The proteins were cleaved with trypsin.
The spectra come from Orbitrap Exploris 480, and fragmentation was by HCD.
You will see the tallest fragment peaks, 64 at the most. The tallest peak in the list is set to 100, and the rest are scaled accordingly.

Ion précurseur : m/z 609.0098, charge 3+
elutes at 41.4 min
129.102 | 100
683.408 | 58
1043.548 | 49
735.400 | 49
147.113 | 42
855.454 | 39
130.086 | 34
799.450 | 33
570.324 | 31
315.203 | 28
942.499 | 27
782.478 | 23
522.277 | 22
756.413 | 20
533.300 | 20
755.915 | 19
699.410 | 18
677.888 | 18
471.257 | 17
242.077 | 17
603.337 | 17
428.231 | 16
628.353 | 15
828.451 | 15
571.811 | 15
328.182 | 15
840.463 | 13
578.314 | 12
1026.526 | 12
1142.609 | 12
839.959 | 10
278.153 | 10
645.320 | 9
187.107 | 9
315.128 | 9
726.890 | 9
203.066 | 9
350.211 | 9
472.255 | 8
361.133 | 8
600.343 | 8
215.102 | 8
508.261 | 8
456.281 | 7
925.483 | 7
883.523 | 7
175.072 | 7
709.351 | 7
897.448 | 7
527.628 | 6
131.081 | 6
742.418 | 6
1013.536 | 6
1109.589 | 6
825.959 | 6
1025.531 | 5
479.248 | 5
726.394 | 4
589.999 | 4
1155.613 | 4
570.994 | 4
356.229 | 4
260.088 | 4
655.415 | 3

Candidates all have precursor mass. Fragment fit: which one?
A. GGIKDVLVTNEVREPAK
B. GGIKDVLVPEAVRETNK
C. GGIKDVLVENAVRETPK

GGIKDVLVTNEVREPAK, choice A.

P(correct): 0.99
Peak assignments: 129.102 [y(1)-18], 130.086 [y(1)-17], 147.113 [y(1)], 187.107 [internal-DV-28], 215.102 [internal-DV], 315.203 [y(3)], 350.211 [y(6)^2], 356.229 [b(4)], 456.281 [internal-IKDV], 471.257 [b(5)], 522.277 [y(9)^2], 533.300 [y(14)^3], 570.324 [b(6)], 570.994 [y(15)^3], 571.811 [y(10)^2], 589.999 [y(16)^3], 600.343 [y(5)], 603.337 [prec-17^3], 628.353 [y(11)^2], 655.415 [a(7)], 677.888 [y(12)^2], 683.408 [b(7)], 699.410 [y(6)], 726.394 [y(13)-18^2], 726.890 [y(13)-17^2], 735.400 [y(13)^2], 755.915 [b(14)^2], 756.413 [b(14)^2 M+1], 782.478 [b(8)], 799.450 [y(14)^2], 828.451 [y(7)], 839.959 [b(16)^2], 840.463 [b(16)^2 M+1], 883.523 [b(9)], 942.499 [y(8)], 1025.531 [y(9)-18], 1026.526 [y(9)-17], 1043.548 [y(9)], 1109.589 [b(11)-17], 1142.609 [y(10)]